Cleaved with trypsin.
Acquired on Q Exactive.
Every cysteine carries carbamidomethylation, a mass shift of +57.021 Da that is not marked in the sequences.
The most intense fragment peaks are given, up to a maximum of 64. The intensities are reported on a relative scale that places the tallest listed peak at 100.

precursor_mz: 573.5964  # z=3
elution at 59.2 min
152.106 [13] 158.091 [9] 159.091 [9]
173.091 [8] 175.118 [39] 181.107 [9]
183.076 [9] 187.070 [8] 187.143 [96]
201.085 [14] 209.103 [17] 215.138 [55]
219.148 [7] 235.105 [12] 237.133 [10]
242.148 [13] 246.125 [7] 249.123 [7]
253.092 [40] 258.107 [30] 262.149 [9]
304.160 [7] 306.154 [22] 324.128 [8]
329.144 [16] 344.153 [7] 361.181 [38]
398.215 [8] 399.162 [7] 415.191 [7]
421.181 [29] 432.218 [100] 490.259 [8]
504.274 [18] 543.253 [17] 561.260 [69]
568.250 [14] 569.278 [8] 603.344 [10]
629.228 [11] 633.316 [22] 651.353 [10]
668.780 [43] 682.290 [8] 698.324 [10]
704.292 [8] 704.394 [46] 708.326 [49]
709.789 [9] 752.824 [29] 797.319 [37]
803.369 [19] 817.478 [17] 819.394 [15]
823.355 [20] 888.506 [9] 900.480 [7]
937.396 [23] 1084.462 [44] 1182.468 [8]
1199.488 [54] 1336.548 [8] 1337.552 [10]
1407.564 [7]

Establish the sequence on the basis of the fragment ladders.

The precursor ion (m/z 573.5964, charge 3+) has a neutral mass of 1717.767 Da.

y ions: C-terminus first, starting mass water plus a proton (19.018):
y1 175.118: +156.100 = R
y2 304.160: +129.042 = E
y3 361.181: +57.021 = G
y4 432.218: +71.037 = A
y5 561.260: +129.042 = E
y6 708.326: +147.066 = F
y7 823.355: +115.029 = D
y8 937.396: +114.041 = N
y9 1084.462: +147.066 = F
y10 1199.488: +115.026 = D
y11 1336.548: +137.060 = H
MH+ exceeds the last y ion by 382.23, corresponding to a gap (residues unknown)

What the steps support is (382.23 Da)HDFNDFEAGER; they leave the rest open.

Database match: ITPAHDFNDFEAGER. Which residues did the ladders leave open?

Gap 382.23 -> ITPA (382.222)
Calculated mass 1717.770 Da; observed 1717.767 Da.

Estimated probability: 99%
Fragment ions: y1-NH3 (158.091) | int EA-CO (173.091) | y1 (175.118) | int AH-CO (181.107) | int EA-H2O (183.076) | int GE (187.070) | a2 (187.143) | int EA (201.085) | int AH (209.103) | b2 (215.138) | int HD (253.092) | int EAG (258.107) | y2 (304.160) | int PAH (306.154) | int AHD (324.128) | y3-NH3 (344.153) | y3 (361.181) | y4-NH3 (415.191) | int PAHD (421.181) | y4 (432.218) | y5-H2O (543.253) | y5 (561.260) | int PAHDF (568.250) | y11++ (668.780) | int PAHDFN (682.290) | y12++ (704.292) | y6 (708.326) | y13++ (752.824) | y7 (823.355) | y8 (937.396) | y9 (1084.462) | y10-NH3 (1182.468) | y10 (1199.488) | y11 (1336.548) | y11 13C (1337.552)